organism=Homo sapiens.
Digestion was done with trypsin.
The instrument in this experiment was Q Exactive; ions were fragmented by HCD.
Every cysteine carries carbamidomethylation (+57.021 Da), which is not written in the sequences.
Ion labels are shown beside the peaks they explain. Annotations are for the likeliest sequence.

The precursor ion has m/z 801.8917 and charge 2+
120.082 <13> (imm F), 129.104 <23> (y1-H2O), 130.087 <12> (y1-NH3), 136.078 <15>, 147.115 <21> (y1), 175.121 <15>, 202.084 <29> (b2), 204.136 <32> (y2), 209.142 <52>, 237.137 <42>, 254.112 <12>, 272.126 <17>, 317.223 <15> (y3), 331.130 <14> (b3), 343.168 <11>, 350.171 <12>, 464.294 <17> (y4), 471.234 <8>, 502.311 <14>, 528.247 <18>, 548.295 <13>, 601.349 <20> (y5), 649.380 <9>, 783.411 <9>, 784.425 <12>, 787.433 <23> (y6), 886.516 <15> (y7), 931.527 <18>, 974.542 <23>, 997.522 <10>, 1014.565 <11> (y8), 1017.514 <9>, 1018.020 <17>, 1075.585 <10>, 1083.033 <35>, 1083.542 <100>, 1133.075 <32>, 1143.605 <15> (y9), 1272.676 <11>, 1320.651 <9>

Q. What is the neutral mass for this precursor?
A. 1601.769 Da, which is the difference m/z − 1.00728 multiplied by 2.

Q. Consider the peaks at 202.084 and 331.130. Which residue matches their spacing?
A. Delta = 129.046; match: glutamate (E) (residue mass 129.043).

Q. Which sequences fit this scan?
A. SNEEEQVWHFLGK, probability 99%

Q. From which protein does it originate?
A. Inorganic pyrophosphatase 2, mitochondrial (PPA2, Q9H2U2), residues 322 to 334.